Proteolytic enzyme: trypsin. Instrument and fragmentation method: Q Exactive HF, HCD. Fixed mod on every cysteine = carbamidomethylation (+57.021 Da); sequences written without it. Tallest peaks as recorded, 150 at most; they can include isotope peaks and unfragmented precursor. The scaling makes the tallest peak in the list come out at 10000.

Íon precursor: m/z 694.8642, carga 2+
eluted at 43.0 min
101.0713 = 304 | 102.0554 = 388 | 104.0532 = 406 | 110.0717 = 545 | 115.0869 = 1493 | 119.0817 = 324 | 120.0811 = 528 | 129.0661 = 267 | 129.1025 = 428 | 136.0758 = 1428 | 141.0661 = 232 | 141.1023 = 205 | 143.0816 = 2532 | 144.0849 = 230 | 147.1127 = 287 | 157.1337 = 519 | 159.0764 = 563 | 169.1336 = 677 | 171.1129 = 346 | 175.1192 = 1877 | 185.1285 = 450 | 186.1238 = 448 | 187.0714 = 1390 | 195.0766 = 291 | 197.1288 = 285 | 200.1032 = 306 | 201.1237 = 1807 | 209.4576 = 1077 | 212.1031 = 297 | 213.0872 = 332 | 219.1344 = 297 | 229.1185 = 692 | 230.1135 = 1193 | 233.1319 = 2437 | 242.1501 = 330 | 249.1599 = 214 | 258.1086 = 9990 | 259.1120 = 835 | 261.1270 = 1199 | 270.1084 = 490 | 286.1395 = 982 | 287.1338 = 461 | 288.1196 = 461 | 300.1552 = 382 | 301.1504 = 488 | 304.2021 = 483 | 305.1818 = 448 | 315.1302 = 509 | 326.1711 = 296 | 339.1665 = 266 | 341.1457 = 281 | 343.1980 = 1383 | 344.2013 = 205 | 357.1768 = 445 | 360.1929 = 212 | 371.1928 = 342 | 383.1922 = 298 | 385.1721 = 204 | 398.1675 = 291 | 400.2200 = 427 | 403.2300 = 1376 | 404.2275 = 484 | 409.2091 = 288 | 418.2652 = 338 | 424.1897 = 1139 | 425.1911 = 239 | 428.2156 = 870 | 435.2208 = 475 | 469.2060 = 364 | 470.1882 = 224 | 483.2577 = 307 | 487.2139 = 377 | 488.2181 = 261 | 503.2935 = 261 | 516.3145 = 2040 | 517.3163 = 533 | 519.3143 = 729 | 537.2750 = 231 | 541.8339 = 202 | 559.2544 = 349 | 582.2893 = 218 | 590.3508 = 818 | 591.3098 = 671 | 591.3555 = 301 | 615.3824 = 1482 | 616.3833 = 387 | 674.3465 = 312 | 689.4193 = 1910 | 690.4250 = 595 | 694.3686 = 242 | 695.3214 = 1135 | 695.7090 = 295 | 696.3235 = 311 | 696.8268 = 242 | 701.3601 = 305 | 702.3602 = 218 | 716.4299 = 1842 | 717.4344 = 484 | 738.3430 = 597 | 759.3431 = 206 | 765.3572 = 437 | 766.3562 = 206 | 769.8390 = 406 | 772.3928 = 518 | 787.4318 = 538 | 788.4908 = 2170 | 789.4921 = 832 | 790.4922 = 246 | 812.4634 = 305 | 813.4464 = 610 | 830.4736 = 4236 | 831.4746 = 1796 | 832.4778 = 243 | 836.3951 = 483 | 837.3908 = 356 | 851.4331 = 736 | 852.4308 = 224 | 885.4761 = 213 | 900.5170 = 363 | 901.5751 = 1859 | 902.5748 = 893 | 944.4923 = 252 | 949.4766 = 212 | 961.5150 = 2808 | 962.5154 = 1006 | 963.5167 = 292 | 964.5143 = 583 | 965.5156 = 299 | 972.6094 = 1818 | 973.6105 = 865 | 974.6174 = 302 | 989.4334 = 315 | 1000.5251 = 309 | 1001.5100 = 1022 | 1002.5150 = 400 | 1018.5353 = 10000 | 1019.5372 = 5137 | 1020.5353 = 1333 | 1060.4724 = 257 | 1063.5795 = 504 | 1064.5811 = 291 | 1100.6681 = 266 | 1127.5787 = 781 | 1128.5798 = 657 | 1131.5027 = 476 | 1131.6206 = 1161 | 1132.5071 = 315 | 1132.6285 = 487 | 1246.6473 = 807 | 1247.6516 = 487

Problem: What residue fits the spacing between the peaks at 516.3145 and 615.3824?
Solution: gap=99.0679; residue=valine (V); residue mass=99.0684

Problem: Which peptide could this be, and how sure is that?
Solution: AADLGMNTVLVER [confident, 99%]

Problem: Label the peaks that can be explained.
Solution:
175.1192: y1
403.2300: y3
516.3145: y4
615.3824: y5
716.4299: y6
830.4736: y7
961.5150: y8
1018.5353: y9
1131.6206: y10
1246.6473: y11
143.0816: b2
258.1086: b3
371.1928: b4
428.2156: b5
559.2544: b6
287.1338: y2-NH3
812.4634: y7-H2O
813.4464: y7-NH3
944.4923: y8-NH3
1000.5251: y9-H2O
1001.5100: y9-NH3
115.0869: a2
230.1135: a3
343.1980: a4
400.2200: a5
171.1129: internal-LG
201.1237: internal-TV
229.1185: internal-DL
286.1395: internal-DLG
300.1552: internal-ADL
357.1768: internal-ADLG
102.0554: immonium E
104.0532: immonium M
144.0849: b2 isotope
259.1120: b3 isotope
344.2013: a4 isotope
517.3163: y4 isotope
616.3833: y5 isotope
717.4344: y6 isotope
831.4746: y7 isotope
832.4778: y7 2nd isotope
962.5154: y8 isotope
963.5167: y8 2nd isotope
1002.5150: y9-NH3 isotope
1019.5372: y9 isotope
1020.5353: y9 2nd isotope
1132.6285: y10 isotope
1247.6516: y11 isotope
Another precursor seems to contribute: GETQALVVATLGTK (2+, m/z 694.39): y1 147.1127, b2 187.0714, b3 288.1196, y3 305.1818, y4 418.2652, b5 487.2139, y5 519.3143, y6 590.3508, y7 689.4193, y8 788.4908, y9 901.5751, y10 972.6094, y11 1100.6681